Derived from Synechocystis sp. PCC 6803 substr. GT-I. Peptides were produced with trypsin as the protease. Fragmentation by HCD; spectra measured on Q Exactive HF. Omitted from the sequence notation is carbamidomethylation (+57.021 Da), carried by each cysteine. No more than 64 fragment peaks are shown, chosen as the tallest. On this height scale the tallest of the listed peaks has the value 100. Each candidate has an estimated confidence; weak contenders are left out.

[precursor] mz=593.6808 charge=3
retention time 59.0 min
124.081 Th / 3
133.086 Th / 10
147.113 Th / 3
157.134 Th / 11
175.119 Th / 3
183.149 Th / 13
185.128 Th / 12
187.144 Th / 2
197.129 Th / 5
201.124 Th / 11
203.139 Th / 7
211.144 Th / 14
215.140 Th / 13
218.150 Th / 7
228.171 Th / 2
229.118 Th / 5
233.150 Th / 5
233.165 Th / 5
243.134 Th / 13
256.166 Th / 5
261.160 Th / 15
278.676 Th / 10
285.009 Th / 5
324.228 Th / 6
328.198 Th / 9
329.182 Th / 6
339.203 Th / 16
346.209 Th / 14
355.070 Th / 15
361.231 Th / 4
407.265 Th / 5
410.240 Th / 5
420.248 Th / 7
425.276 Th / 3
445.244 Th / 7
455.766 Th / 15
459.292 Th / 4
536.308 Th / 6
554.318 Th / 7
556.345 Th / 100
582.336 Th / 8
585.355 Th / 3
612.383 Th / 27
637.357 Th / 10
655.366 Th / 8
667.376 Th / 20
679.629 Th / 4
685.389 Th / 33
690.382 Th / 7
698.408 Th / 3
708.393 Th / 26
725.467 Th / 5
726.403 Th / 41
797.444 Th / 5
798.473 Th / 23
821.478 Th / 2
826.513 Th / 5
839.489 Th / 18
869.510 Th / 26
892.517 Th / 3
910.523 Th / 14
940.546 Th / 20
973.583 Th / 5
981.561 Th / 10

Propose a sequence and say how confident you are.
  PLLTETAIAALEPIQAK (confident, 99%)

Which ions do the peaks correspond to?
y1: 147.113
internal AI-CO: 157.134
a2: 183.149
internal AI: 185.128
internal LT-CO: 187.144
internal LT-H2O: 197.129
y2-NH3: 201.124
b2: 211.144
internal LT: 215.140
y2: 218.150
internal LE: 243.134
internal AIA: 256.166
y5(2+): 278.676
b3: 324.228
y3-H2O: 328.198
y3-NH3: 329.182
internal PIQ: 339.203
y3: 346.209
b4-H2O: 407.265
internal PIQA: 410.240
b4: 425.276
y4: 459.292
b5-H2O: 536.308
b5: 554.318
y5: 556.345
b6-H2O: 637.357
b6: 655.366
y6-H2O: 667.376
y6: 685.389
a7: 698.408
b7-H2O: 708.393
b7: 726.403
y7: 798.473
b8-H2O: 821.478
b8: 839.489
y8: 869.510
b9-H2O: 892.517
b9: 910.523
y9: 940.546
b10: 981.561

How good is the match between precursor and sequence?
The m/z should be 593.6803 in theory, so the error is +0.9 ppm.

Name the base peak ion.
m/z 556.345 is due to y5, that is, the last 5 residues (PIQAK), charge 1+.

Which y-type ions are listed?
y1, y2, y3, y4, y5, y6, y7, y8 and y9.